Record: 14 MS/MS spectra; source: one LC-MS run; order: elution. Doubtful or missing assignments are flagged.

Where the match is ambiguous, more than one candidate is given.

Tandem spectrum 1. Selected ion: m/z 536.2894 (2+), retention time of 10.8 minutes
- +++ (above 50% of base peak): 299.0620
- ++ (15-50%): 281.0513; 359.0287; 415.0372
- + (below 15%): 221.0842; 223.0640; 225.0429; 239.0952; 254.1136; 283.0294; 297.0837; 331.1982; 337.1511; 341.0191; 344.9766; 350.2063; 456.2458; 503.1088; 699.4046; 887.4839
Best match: SPSTPAK[Lactyl]SPK, outside chance
Neutral mass: 1070.564 Da
Ion assignments: y3 = 331.1982, y6 = 699.4046, y6 2+ = 350.2063, y8 = 887.4839, b3-H2O = 254.1136

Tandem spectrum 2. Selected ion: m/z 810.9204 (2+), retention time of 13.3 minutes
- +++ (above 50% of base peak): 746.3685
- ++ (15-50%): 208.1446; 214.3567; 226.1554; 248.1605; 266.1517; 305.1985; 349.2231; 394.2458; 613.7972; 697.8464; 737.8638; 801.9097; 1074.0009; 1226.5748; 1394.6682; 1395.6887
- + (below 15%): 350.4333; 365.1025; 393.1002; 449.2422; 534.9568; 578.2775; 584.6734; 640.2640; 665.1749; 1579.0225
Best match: KPPAPK[Lactyl]STYESNTK via the M+1 peak, uncertain
Neutral mass: 1619.826 Da (M+1 peak)
Ion assignments: y2 = 248.1605, y4 = 449.2422, y5 = 578.2775, y10 = 1226.5748, y10 2+ = 613.7972, y12 = 1394.6682, y12 2+ = 697.8464, y13 2+ = 746.3685, b2 = 226.1554, b4 = 394.2458, y13-NH3 2+ = 737.8638, b2-H2O = 208.1446, b3-H2O = 305.1985, p-NH3 2+ = 801.9097, int. PPA = 266.1517

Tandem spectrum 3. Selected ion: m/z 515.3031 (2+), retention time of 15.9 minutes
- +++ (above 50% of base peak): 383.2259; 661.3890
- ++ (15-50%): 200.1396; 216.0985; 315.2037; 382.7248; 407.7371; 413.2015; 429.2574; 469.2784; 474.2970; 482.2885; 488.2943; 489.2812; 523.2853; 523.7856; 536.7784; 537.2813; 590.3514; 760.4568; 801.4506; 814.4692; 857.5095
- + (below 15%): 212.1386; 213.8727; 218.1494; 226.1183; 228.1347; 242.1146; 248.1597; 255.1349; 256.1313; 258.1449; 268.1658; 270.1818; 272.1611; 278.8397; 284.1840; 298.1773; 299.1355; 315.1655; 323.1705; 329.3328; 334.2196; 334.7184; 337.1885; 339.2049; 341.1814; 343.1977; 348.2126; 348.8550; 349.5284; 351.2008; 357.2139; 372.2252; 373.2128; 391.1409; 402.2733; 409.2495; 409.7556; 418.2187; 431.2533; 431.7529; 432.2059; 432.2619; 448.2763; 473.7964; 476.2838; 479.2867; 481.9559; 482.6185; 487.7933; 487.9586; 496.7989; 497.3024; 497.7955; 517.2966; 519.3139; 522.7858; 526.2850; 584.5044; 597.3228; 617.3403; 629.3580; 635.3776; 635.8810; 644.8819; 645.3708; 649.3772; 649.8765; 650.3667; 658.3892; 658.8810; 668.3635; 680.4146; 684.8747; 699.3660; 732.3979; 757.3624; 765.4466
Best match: ATPVAAAK[Lactyl]TK, probable
Mods: lactylation on K8
Theoretical neutral mass: 1028.5866 Da
From protein: Microtubule-associated protein 1S (MAP1S, Q66K74)
Location: 878-887
Neutral mass: 1028.592 Da
Residues whose order the peaks leave open: A1-T2, T9-K10
Ion assignments: y2 = 248.1597, y3 = 448.2763, y4 = 519.3139, y5 = 590.3514, y6 = 661.3890, y7 = 760.4568, y8 = 857.5095, y8 2+ = 429.2574, y3-NH3 = 431.2533, b4-H2O = 351.2008, int. PVA = 268.1658, int. TPV = 298.1773, int. PVAA = 339.2049, int. AAK[Lactyl] = 343.1977

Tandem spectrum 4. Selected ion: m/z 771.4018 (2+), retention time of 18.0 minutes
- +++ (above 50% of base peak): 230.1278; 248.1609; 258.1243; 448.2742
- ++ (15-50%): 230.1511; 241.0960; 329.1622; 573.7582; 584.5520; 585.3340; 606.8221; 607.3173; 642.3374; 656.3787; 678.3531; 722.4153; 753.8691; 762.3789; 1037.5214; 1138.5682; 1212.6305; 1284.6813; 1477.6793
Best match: WAAGQNK[Lactyl]QHSITK via the M+1 peak, uncertain
Neutral mass: 1540.789 Da (M+1 peak)
Ion assignments: y2 = 248.1609, y4 = 448.2742, y5 = 585.3340, y10 = 1212.6305, y10 2+ = 606.8221, y11 2+ = 642.3374, b2 = 258.1243, b3 = 329.1622, y2-H2O = 230.1511, y9-NH3 = 1138.5682, a2 = 230.1278, p-NH3 2+ = 762.3789

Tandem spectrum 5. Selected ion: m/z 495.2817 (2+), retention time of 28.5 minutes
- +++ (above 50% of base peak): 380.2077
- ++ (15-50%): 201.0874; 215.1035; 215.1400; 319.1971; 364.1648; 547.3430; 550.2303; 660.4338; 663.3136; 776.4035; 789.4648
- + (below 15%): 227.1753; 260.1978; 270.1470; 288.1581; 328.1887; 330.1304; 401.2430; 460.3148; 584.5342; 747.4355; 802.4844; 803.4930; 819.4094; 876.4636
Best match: AEEISK[Lactyl]LK, probable
Mods: lactylation on K6
Theoretical neutral mass: 988.5441 Da
From protein: Zinc finger E-box-binding homeobox 2 (ZEB2, O60315)
Location: 480-487
Neutral mass: 988.549 Da
Residues whose order the peaks leave open: A1-E2, L7-K8
Ion assignments: y2 = 260.1978, y3 = 460.3148, y4 = 547.3430, y5 = 660.4338, b2 = 201.0874, b3 = 330.1304, int. ISK[Lactyl] = 401.2430

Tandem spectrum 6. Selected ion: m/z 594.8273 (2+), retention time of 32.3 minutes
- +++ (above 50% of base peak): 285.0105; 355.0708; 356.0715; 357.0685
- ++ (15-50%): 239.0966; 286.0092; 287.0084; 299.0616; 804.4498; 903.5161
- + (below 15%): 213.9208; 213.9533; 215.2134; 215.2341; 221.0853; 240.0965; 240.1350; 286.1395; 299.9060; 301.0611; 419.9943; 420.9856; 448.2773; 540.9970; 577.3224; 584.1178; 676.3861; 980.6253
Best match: EGVVGAVEK[Lactyl]TK, probable
Mods: lactylation on K9
Theoretical neutral mass: 1187.6398 Da
From protein: Gamma-synuclein (SNCG, O76070)
Location: 13-23
Neutral mass: 1187.640 Da
Residues whose order the peaks leave open: E1-V3, G5-A6, K9-K11
Ion assignments: y3 = 448.2773, y4 = 577.3224, y5 = 676.3861, y7 = 804.4498, y8 = 903.5161, b3 = 286.1395

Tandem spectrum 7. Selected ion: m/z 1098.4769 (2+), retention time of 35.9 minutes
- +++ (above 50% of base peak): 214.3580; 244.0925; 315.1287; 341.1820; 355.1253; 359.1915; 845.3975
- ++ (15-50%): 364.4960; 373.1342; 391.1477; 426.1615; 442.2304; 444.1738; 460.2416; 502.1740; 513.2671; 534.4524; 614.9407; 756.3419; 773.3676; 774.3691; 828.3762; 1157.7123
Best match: ASK[Lactyl]TAENATSGETLEENEAGD, uncertain
Neutral mass: 2194.939 Da
Ion assignments: y4 = 391.1477, b3 = 359.1915, b4 = 460.2416, b7 = 774.3691, b8 = 845.3975, y3-H2O = 244.0925, y4-H2O = 373.1342, b3-H2O = 341.1820, b4-H2O = 442.2304, b5-H2O = 513.2671, b7-H2O = 756.3419, b8-NH3 = 828.3762, int. AEN = 315.1287, int. ENEA = 444.1738

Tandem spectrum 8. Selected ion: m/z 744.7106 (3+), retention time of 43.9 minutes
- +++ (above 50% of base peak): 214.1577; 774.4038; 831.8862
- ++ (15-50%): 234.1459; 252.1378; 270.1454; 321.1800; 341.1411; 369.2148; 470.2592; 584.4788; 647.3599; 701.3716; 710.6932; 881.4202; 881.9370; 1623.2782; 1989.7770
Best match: TPAK[Lactyl]VEDAADSATKPENLSSK via the M+1 peak, uncertain
Neutral mass: 2231.110 Da (M+1 peak)
Ion assignments: y2 = 234.1459, y3 = 321.1800, y7 = 774.4038, y16 2+ = 831.8862, y17 2+ = 881.4202, y20 3+ = 710.6932, b3 = 270.1454, b4 = 470.2592, b3-H2O = 252.1378, int. PAK[Lactyl] = 369.2148

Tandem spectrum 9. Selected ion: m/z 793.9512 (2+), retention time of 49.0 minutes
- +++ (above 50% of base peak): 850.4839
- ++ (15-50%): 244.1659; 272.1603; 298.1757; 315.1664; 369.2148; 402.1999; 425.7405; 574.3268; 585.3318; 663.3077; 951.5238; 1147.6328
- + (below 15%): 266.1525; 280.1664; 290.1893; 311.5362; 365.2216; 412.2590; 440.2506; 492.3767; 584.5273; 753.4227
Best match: K[Lactyl]APAPVTPPAPVQNK, probable
Mods: lactylation on K1
Theoretical neutral mass: 1585.8828 Da
From protein: DNA excision repair protein ERCC-6 (ERCC6, Q03468)
Location: 297-311
Neutral mass: 1585.888 Da
Residues whose order the peaks leave open: K1-A2, P5-V6, P9-A10, P11-K15
Ion assignments: y5 = 585.3318, y7 = 753.4227, y8 = 850.4839, y8 2+ = 425.7405, y9 = 951.5238, y11 = 1147.6328, y11 2+ = 574.3268, b2 = 272.1603, b3 = 369.2148, b4 = 440.2506, a2 = 244.1659, int. PVT-H2O = 280.1664, int. PVT = 298.1757

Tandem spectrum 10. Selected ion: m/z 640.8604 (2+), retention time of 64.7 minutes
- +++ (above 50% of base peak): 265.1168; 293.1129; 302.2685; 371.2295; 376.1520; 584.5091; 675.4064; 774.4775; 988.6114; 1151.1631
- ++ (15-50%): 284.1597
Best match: YETLVGTIGK[Lactyl]K, outside chance
Neutral mass: 1279.706 Da
Ion assignments: y6 = 675.4064, y7 = 774.4775, y9 = 988.6114, b2 = 293.1129, b3-H2O = 376.1520, a2 = 265.1168, int. IGK[Lactyl] = 371.2295

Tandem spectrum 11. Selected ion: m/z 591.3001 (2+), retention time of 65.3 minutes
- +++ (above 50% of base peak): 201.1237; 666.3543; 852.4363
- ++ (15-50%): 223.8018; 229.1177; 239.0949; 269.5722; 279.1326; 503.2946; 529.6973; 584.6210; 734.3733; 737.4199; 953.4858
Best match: DLTWYAK[Lactyl]GR, probable
Mods: lactylation on K7
Theoretical neutral mass: 1180.5877 Da
From protein: Multiple myeloma tumor-associated protein 2 (MMTAG2, Q9BU76)
Location: 47-55
Neutral mass: 1180.586 Da
Residues whose order the peaks leave open: D1-L2, A6-R9
Ion assignments: y4 = 503.2946, y5 = 666.3543, y6 = 852.4363, y7 = 953.4858, b2 = 229.1177, a2 = 201.1237

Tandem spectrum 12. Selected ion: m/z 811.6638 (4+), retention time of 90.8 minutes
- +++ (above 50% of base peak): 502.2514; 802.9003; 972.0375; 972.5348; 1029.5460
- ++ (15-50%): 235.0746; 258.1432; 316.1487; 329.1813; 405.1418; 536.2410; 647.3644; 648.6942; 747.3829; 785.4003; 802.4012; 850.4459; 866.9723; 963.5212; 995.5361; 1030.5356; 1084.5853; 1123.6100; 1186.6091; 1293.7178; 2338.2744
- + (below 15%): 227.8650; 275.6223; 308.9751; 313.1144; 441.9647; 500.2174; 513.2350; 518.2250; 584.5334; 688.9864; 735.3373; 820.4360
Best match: M[Oxidation]SSTIFSTGGK[Lactyl]DPLSANHSLKPLPSVPEEK via the M+1 peak, uncertain
Neutral mass: 3242.626 Da (M+1 peak)
Ion assignments: y4 = 502.2514, y7 = 785.4003, y9 = 995.5361, y16 2+ = 866.9723, y18 2+ = 972.0375, y19 2+ = 1029.5460, y22 2+ = 1186.6091, b2 = 235.0746, b5 = 536.2410, y2-H2O = 258.1432, y18-NH3 2+ = 963.5212, b4-H2O = 405.1418, b5-H2O = 518.2250, int. K[Lactyl]D = 316.1487, y18 2+ isotope = 972.5348

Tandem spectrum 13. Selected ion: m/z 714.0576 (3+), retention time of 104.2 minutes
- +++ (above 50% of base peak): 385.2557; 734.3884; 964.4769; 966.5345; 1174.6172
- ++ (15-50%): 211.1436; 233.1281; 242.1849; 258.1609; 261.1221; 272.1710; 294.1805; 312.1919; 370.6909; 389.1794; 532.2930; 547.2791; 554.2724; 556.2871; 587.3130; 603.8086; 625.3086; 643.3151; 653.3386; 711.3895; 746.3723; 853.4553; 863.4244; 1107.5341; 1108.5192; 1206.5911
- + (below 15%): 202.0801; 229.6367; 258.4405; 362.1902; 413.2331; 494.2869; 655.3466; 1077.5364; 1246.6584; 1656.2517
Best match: FK[Lactyl]HASPILPITEFSDIPR, probable
Mods: lactylation on K2
Theoretical neutral mass: 2139.1364 Da
From protein: Lamina-associated polypeptide 2, isoforms beta/gamma (TMPO, P42167)
Location: 302-319
Neutral mass: 2139.151 Da
Residues whose order the peaks leave open: F1-A4, S14-D15, P17-R18
Ion assignments: y2 = 272.1710, y3 = 385.2557, y5 = 587.3130, y6 = 734.3884, y7 = 863.4244, y8 = 964.4769, y9 = 1077.5364, y10 = 1174.6172, b4 = 556.2871, b5 = 643.3151, b6 2+ = 370.6909, b7 = 853.4553, b8 = 966.5345, b9 2+ = 532.2930, b5-H2O = 625.3086, int. PI = 211.1436, int. PIT-H2O = 294.1805, int. PIT = 312.1919

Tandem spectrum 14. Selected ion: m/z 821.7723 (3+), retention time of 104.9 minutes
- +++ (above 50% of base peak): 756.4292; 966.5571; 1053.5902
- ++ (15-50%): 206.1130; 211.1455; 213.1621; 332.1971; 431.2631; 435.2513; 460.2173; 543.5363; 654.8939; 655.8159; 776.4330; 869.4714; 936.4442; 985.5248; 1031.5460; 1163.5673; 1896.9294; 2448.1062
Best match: K[Lactyl]NTDKNYLNFVSPLPDIVGQK via the M+1 peak, outside chance; KNTDK[Lactyl]NYLNFVSPLPDIVGQK via the M+1 peak, outside chance
Positional isomers that this scan does not fully resolve.
Neutral mass: 2462.295 Da (M+1 peak)
Ion assignments (first sequence): y3 = 332.1971, y4 = 431.2631, y7 = 756.4292, y8 2+ = 435.2513, y9 = 966.5571, y10 = 1053.5902, b7 = 936.4442, b9 = 1163.5673, b10 2+ = 655.8159, b7-NH3 2+ = 460.2173, int. PL = 211.1455

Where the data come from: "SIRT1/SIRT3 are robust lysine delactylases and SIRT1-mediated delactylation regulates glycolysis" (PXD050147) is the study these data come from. The analysed material came from Homo sapiens. The proteins had been digested by trypsin. Note that the data were acquired on Q Exactive HF with HCD fragmentation.